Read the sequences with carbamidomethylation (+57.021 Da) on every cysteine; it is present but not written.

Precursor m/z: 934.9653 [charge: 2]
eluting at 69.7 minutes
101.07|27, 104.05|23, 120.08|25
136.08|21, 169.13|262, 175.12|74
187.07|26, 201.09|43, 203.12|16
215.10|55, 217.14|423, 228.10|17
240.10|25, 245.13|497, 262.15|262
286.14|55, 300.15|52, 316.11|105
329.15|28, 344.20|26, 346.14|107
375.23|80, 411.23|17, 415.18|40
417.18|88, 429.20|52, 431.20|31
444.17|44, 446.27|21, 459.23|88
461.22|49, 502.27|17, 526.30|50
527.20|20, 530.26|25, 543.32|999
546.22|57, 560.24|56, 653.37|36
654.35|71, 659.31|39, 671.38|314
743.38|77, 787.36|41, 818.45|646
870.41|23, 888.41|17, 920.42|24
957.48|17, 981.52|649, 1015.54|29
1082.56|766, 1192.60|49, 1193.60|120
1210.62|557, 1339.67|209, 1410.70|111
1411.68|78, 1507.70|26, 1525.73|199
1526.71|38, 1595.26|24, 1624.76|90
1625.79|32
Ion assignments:
| m/z | ion |
|---|---|
| 101.07 | imm Q |
| 104.05 | imm M |
| 120.08 | imm F |
| 136.08 | imm Y |
| 175.12 | y(1) |
| 187.07 | internal-DA |
| 201.09 | internal-AE |
| 215.10 | internal-VD |
| 217.14 | a(2) |
| 245.13 | b(2) |
| 262.15 | y(2) |
| 286.14 | internal-VDA |
| 316.11 | internal-DAE |
| 329.15 | internal-AEQ |
| 344.20 | b(3) |
| 346.14 | internal-MVD |
| 375.23 | y(3) |
| 415.18 | internal-VDAE |
| 417.18 | internal-MVDA |
| 444.17 | internal-DAEQ |
| 446.27 | y(4) |
| 459.23 | b(4) |
| 502.27 | a(5) |
| 526.30 | y(5)-17 |
| 530.26 | b(5) |
| 543.32 | y(5) |
| 653.37 | y(6)-18 |
| 654.35 | y(6)-17 |
| 659.31 | b(6) |
| 671.38 | y(6) |
| 787.36 | b(7) |
| 818.45 | y(7) |
| 870.41 | b(8)-18 |
| 888.41 | b(8) |
| 981.52 | y(8) |
| 1082.56 | y(9) |
| 1192.60 | y(10)-18 |
| 1193.60 | y(10)-17 |
| 1210.62 | y(10) |
| 1339.67 | y(11) |
| 1410.70 | y(12) |
| 1525.73 | y(13) |
Candidates: {"IMVDAEQTYFQPAISR": "near certain"}
Modifications: none | Molecular formula: C83H129N21O26S | Monoisotopic mass: 1867.9138 Da | Backbone bonds with an ion: 14 of 15 | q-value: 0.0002 | Species: Drosophila melanogaster | Precursor neutral mass: 1867.916 Da

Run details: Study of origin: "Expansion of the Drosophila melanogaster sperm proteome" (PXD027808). The biological material was derived from Drosophila melanogaster. Experimental condition: strain: w1118; material: sperm from seminal vesicles; time: 7 days old; medium: cornmeal medium. The sample was digested using trypsin. Instrument: Q Exactive.